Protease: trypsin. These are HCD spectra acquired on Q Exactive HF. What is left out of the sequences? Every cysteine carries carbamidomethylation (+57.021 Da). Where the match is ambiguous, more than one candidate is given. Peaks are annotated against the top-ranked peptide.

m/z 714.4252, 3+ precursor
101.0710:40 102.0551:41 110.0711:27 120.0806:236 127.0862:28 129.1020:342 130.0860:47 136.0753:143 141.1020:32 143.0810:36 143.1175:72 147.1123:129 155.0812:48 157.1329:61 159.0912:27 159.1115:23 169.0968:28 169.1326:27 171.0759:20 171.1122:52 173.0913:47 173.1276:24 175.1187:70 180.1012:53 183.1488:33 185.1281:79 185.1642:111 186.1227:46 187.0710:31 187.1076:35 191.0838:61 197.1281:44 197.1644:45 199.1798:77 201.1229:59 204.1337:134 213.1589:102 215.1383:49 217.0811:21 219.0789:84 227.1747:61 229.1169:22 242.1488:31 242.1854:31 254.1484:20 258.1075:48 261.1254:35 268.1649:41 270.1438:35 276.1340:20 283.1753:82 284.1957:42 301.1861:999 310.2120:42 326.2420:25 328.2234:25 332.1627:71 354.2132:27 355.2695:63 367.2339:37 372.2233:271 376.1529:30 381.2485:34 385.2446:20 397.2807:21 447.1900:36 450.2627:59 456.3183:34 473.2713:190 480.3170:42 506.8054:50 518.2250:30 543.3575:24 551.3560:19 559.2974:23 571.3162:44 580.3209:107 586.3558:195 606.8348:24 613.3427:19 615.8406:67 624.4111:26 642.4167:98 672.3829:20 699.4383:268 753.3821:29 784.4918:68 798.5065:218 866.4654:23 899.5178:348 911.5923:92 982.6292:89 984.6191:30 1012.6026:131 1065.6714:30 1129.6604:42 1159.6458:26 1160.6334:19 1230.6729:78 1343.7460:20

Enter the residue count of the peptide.
21 residues in total.

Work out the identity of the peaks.
301.1861 → y3
899.5178 → b9
129.1020 → y1-H2O
372.2233 → y4
699.4383 → y7
798.5065 → y8
586.3558 → y6
473.2713 → y5
204.1337 → y2
1012.6026 → b10
147.1123 → y1
185.1642 → int. LV-CO
580.3209 → b11(2+)
213.1589 → int. LV
642.4167 → b6
911.5923 → y9
982.6292 → y10
219.0789 → int. M[+15.9949]A
283.1753 → y3-H2O
185.1281 → int. AL
1230.6729 → b12
199.1798 → int. II-CO
143.1175 → int. VA-CO
332.1627 → int. IM[+15.9949]A
784.4918 → b8
615.8406 → b12(2+)
355.2695 → b3
227.1747 → int. II
191.0838 → int. M[+15.9949]A-CO
157.1329 → int. AL-CO
201.1229 → int. DI-CO
450.2627 → b9(2+)
171.1122 → int. VA
506.8054 → b10(2+)
215.1383 → int. IT
258.1075 → int. AAD
155.0812 → int. PG
173.0913 → int. TA
130.0860 → y1-NH3
186.1227 → y2-H2O
571.3162 → b11-H2O(2+)
197.1281 → int. IT-H2O
1129.6604 → y11
284.1957 → int. ALV
310.2120 → int. IIT-H2O
447.1900 → int. ADIM[+15.9949]
143.0810 → int. AA
270.1438 → int. TAP
261.1254 → int. IM[+15.9949]
187.1076 → y2-NH3
456.3183 → b4
141.1020 → int. AP-CO
187.0710 → int. AD
242.1854 → b2
242.1488 → int. VAA
1065.6714 → y11-CH4SO
376.1529 → int. DIM[+15.9949]
127.0862 → int. PG-CO
169.0968 → int. AP
169.1326 → b3-H2O(2+)
354.2132 → y4-H2O
624.4111 → b6-H2O
1159.6458 → b11
326.2420 → int. LVL
328.2234 → int. IIT
606.8348 → b12-H2O(2+)
229.1169 → int. DI
397.2807 → int. ALVL
672.3829 → b13(2+)
1343.7460 → b13

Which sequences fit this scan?
KIITSVAADIM[+15.9949]ALVLLTAPGK
Certainty: near certain

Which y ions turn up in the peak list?
y1, y2, y3, y4, y5, y6, y7, y8, y9, y10 and y11.